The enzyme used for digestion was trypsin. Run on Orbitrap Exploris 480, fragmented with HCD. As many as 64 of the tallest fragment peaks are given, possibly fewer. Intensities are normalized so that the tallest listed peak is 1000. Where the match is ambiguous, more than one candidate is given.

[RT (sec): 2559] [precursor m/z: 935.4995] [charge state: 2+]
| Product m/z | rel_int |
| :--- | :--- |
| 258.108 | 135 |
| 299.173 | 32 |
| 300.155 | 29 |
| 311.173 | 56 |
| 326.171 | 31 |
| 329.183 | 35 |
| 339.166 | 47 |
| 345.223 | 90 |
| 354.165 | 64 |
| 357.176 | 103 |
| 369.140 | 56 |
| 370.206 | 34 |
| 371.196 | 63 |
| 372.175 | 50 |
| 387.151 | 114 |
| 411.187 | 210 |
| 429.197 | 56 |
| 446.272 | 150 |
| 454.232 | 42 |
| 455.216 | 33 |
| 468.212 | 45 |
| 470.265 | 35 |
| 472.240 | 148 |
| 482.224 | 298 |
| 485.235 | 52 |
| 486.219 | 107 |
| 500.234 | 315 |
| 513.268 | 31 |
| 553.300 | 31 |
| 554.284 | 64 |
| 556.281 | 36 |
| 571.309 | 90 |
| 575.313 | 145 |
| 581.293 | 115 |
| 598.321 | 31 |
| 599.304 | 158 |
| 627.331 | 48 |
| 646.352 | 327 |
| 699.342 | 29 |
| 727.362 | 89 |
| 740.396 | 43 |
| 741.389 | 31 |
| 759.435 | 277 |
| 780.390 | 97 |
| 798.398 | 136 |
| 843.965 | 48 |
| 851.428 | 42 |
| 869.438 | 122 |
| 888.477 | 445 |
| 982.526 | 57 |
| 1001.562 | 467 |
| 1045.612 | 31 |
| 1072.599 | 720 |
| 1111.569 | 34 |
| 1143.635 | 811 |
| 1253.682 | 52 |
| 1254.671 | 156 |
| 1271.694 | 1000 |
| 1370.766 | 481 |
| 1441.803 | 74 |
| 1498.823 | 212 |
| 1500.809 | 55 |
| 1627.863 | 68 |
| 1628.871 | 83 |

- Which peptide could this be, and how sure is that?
  EIEGAVQAALEIAETGLR
Probability correct: 0.99
Runners-up: none found

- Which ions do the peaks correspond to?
  258.108 (internal EGA), 299.173 (internal AVQ), 300.155 (internal IEG), 345.223 (y3), 354.165 (b3-18), 357.176 (internal EGAV), 370.206 (internal AVQA), 372.175 (b3), 411.187 (b4-18), 429.197 (b4), 446.272 (y4), 472.240 (a5), 482.224 (b5-18), 500.234 (b5), 571.309 (a6), 575.313 (y5), 581.293 (b6-18), 599.304 (b6), 646.352 (y6), 727.362 (b7), 759.435 (y7), 780.390 (b8-18), 798.398 (b8), 851.428 (b9-18), 869.438 (b9), 888.477 (y8), 982.526 (b10), 1001.562 (y9), 1072.599 (y10), 1111.569 (b11), 1143.635 (y11), 1253.682 (y12-18), 1254.671 (y12-17), 1271.694 (y12), 1370.766 (y13), 1441.803 (y14), 1498.823 (y15), 1627.863 (y16), 1628.871 (y16 iso1)